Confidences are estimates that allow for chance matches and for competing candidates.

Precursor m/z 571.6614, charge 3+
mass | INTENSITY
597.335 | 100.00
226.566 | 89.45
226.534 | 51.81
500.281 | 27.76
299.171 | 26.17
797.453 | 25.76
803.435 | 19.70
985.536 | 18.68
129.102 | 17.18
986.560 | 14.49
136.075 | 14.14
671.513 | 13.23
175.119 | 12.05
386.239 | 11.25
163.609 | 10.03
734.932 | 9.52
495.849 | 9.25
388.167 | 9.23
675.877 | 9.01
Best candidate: TGKVGFVGGLSIPPVER (prob. 90%)
Modifications: none
Error: +0.2 ppm
Share of listed intensity explained: 49%
Bond coverage: 6 of 16
Species: Fervidobacterium changbaicum
Measured neutral mass: 1711.962 Da
Order not shown by the fragments: T1-V4, G5-G9, S11-I12, P14-E16
Assignments:
175.119,y1
299.171,y5^2
386.239,b4
500.281,y4
597.335,y5
797.453,y7
803.435,b9
985.536,b11-18

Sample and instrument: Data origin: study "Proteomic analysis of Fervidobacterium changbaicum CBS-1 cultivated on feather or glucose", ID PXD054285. Taxon: Fervidobacterium changbaicum. Bead-beating protein extraction, short SDS-PAGE migration, single band excision, cysteine alkylation, trypsin digestion; Exploris 480 data-dependent acquisition, label-free spectral counting. Digestion: trypsin. Measured on Orbitrap Exploris 480.